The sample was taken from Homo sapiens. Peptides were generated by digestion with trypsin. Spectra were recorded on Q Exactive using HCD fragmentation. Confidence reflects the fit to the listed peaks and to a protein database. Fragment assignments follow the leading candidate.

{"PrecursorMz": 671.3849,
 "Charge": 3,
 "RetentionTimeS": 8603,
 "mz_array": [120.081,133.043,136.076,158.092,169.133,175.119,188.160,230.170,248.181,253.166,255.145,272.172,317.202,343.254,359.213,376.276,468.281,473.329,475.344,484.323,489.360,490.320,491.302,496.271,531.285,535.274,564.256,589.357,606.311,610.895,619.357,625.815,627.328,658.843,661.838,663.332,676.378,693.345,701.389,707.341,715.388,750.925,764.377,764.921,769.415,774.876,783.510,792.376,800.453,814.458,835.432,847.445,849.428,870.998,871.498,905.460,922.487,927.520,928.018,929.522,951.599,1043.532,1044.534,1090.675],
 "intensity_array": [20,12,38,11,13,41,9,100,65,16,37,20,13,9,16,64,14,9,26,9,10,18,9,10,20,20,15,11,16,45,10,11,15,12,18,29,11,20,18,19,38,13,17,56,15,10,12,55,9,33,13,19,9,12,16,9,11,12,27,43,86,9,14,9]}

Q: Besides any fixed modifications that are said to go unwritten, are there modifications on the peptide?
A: Yes, it bears a TMT 6/10/11-plex tag on the N-terminus.

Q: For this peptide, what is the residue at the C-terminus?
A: It is arginine (R).

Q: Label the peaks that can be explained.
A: y(1) +R = 175.12, y(2) +P = 272.17, y(4) +VL = 484.32, y(7) +SLV = 783.51, y(9) +PA = 951.60, y(11)++ +LR = 610.90, b(1) +[TMT6plex]-S = 317.20, b(3) +SM = 535.27, b(4) +A = 606.31, b(5) +G = 663.33, b(6) +E = 792.38, b(7) +L = 905.46, b(8)++ +R = 531.29, b(11)++ +PAS = 658.84, b(12)++ +L = 715.39, b(13)++ +V = 764.92, b(14)++ +V = 814.46, b(15)++ +L = 871.00, y(1)-NH3 = 158.09, y(2)-NH3 = 255.15, y(10)-NH3 = 1090.68, b(8)-NH3 = 1044.53, a(6) = 764.38, int. PASLV = 468.28, cleaved tag = 230.17, b(15)++ M+1 = 871.50

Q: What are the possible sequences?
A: [TMT6plex]-SSMAGELRPASLVVLPR [high, 90%]

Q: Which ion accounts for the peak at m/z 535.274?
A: m/z: 535.274 | Ion: b(3) | Description: the first 3 residues (SSM), charge 1+